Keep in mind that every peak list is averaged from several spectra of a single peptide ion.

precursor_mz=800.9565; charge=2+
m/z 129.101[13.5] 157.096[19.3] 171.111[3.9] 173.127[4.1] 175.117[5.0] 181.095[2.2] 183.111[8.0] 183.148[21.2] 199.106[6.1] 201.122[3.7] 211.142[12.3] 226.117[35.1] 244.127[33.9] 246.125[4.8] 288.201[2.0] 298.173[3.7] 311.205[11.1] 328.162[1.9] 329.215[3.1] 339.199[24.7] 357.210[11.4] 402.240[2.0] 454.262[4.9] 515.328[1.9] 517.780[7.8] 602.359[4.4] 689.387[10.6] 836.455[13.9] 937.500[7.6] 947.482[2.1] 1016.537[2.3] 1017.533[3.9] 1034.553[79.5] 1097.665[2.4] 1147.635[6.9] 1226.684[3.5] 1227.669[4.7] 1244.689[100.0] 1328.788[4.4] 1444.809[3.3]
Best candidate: RSLPLPEGLPAEPPK
How sure: 90%
Molecular formula: C73H121N19O21; Cleavages seen: 5 of 14; Protein match: Proline-rich transmembrane protein 3 (Prrt3, Q6PE13); Protein positions: 268-282; Order not fixed by the main ion series: S2-L3, E7-K15
Interpreted peaks: y12 (1244.689), y10 (1034.553), internal GLPA (339.199), internal LP-CO (183.148), y1-H2O (129.101), internal LP (211.142), internal SL-H2O (183.111), y10^2+ (517.780), y9 (937.500), y11 (1147.635), y12-NH3 (1227.669), internal SL-CO (173.127), y10-NH3 (1017.533), internal GL (171.111), internal SLP (298.173), internal SL (201.122), y12-H2O (1226.684), y14 (1444.809), y10-H2O (1016.537)

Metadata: The sample was prepared from Mus musculus. Fragmentation type: HCD.